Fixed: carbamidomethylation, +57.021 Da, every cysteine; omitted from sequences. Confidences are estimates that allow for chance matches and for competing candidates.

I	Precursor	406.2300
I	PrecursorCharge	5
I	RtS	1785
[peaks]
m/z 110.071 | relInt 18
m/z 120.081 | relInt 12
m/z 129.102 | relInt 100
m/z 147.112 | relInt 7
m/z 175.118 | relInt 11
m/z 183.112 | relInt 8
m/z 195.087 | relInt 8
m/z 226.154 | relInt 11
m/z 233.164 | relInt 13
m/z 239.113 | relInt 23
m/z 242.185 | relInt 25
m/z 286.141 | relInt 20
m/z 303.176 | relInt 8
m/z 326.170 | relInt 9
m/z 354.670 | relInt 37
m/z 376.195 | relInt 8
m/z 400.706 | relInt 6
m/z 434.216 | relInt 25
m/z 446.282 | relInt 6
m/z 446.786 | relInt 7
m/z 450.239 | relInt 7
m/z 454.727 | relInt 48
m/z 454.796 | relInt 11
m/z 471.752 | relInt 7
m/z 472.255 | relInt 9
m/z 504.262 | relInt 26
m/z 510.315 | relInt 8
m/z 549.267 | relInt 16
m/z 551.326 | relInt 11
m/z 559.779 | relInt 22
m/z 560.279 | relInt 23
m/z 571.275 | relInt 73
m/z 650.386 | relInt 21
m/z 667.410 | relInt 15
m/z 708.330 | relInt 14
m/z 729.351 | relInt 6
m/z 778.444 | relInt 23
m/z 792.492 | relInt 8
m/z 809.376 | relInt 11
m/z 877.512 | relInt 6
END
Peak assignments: y1 = 175.118 | y2 = 303.176 | y3 = 434.216 | y4 = 571.275 | y4 2+ = 286.141 | y5 = 708.330 | y5 2+ = 354.670 | y6 = 809.376 | y7 2+ = 454.727 | y8 2+ = 504.262 | b2 = 242.185 | b7 = 792.492 | b8 2+ = 446.282 | b9 2+ = 510.315 | y9-NH3 2+ = 559.779 | KP internal = 226.154 | TH internal = 239.113 | PVE internal = 326.170 | PKPVEV internal = 650.386 | immonium H = 110.071 | b8 2+ isotope = 446.786 | y9-NH3 2+ isotope = 560.279
Rank 1: IKPKPVEVQVVTHHMQR selected as M+1 0.50; else IKPKPVEVQ[+0.9840]VVTHHMQR 0.40
Source protein: Actin-related protein 3B (ACTR3B, Q9P1U1)
Protein's organism: Homo sapiens
Neutral mass: 2026.114 Da (M+1 peak)

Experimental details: Species sampled: Homo sapiens. The digest was prepared with trypsin. Fragmentation by HCD.